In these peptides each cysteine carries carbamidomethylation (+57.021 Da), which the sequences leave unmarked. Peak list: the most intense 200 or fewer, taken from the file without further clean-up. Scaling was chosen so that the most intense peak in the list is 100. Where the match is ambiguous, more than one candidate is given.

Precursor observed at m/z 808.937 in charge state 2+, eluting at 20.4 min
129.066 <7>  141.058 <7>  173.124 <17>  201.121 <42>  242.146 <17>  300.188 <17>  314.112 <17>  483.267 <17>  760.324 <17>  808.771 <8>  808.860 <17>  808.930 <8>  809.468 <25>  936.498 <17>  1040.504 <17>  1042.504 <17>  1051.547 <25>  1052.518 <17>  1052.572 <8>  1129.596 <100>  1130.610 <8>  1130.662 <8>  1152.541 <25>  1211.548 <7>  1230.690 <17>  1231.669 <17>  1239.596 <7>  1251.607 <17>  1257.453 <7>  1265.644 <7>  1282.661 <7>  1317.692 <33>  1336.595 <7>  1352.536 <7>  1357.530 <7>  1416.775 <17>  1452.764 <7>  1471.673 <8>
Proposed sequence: SLVSTPACQNSLVLK (prob. 60%)
Peak labels: {"1129.596": "y10", "1317.692": "y12 +ST", "1416.775": "y13 +V", "201.121": "b2 +SL", "300.188": "b3 +V", "1452.764": "b14-H2O", "173.124": "a2", "808.930": "p++"}

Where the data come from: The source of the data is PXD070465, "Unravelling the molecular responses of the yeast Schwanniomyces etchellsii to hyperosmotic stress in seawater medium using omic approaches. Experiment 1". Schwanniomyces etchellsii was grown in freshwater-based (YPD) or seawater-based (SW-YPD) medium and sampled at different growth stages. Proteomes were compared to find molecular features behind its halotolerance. Sample details: organism: Schwanniomyces etchellsii; strain: CECT 11406; material: yeast cells. The sample was digested using trypsin. Tandem mass spectra were obtained on TripleTOF 6600+.